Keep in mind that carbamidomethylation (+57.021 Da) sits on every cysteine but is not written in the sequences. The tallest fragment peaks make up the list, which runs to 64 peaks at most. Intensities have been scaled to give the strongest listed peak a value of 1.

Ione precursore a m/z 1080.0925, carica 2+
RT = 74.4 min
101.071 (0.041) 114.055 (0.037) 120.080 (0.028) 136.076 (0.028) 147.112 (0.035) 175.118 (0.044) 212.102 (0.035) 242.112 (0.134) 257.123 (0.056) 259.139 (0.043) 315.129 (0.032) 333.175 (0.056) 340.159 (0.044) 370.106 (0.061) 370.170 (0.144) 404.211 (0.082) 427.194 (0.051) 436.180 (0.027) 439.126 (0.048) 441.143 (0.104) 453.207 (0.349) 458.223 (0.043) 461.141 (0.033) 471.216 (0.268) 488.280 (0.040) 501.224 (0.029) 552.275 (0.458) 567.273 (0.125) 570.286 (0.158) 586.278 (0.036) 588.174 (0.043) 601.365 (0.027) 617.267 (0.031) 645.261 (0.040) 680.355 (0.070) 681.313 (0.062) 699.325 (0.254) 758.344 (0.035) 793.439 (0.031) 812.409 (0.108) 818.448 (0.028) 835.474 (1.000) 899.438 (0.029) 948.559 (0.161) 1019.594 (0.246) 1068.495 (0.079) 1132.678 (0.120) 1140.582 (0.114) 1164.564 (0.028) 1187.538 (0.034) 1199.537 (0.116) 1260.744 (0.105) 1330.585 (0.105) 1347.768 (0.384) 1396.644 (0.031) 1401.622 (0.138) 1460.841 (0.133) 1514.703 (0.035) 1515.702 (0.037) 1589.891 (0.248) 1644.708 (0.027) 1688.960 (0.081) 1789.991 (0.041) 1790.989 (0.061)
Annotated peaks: y7 at 835.47 | b5-H2O at 552.28 | y12 at 1347.77 | b4-H2O at 453.21 | b4 at 471.22 | b6 at 699.33 | y14 at 1589.89 | y9 at 1019.59 | y8 at 948.56 | b5 at 570.29 | b3 at 370.17 | b2 at 242.11 | y13 at 1460.84 | y10 at 1132.68 | b10 at 1140.58 | b7 at 812.41 | y11 at 1260.74 | y15 at 1688.96 | b6-H2O at 681.31 | y16 M+1 at 1790.99 | internal QQ at 257.12 | y1 at 175.12 | internal QTVE at 458.22 | imm. Q at 101.07 | y16 at 1789.99 | y4 at 488.28 | b1 at 114.06 | b8 at 899.44 | y7-NH3 at 818.45 | y5 at 601.37
Match: [Acetyl]-AQQTVEISQLAIPHLEALR [very strong]
Modifications: acetylation on the N-terminus
Monoisotopic mass: 2158.1746 Da
Bonds covered: 15 of 18
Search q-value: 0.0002
Order not fixed by the main ion series: P13-H14, E16-L18

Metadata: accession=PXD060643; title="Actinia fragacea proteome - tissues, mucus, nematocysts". The sample material stems from Actinia fragacea. Recorded for this sample: extract: SDT buffer protein extract, trypsin digest. The proteins were cleaved with trypsin. The mass spectrometer was Q Exactive HF.